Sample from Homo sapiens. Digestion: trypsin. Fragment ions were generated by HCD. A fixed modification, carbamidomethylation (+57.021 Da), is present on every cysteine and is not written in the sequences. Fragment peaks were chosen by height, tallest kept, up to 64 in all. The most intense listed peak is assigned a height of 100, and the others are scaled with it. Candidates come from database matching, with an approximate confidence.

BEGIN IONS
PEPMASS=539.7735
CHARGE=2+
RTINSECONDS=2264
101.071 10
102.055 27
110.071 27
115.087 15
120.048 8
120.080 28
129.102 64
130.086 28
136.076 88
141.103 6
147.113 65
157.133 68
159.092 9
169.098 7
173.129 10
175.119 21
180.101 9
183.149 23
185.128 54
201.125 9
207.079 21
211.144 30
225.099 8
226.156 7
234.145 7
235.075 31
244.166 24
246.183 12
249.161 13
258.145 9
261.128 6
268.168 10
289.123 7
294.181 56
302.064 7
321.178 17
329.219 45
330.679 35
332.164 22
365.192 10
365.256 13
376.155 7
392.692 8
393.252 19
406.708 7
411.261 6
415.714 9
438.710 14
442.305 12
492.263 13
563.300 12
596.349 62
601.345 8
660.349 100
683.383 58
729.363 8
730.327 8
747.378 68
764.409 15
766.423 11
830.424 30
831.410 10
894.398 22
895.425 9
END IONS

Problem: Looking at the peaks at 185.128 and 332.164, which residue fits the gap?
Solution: A gap of 147.036 fits methionine (M) with oxidation, residue mass 147.035.

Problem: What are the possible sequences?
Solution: ALM(ox)SPAGM(ox)LR, probability 0.99

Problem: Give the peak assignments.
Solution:
a2: 157.13
y1: 175.12
b2: 185.13
y6²⁺: 330.68
b3: 332.16
y7-H2O²⁺: 365.19
y8-H2O²⁺: 438.71
y4: 492.26
y5: 563.30
y6-CH4SO: 596.35
y6: 660.35
y7-CH4SO: 683.38
y7-H2O: 729.36
y7: 747.38
y8-CH4SO: 830.42

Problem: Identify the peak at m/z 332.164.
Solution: At m/z 332.164: b3, corresponding to the first 3 residues (ALM), charge 1+.

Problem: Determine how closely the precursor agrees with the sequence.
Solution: The m/z calculates to 539.7728, so the error is +1.3 ppm.

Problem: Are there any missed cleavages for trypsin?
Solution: No, none.

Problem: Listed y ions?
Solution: y1, y4, y5, y6 and y7.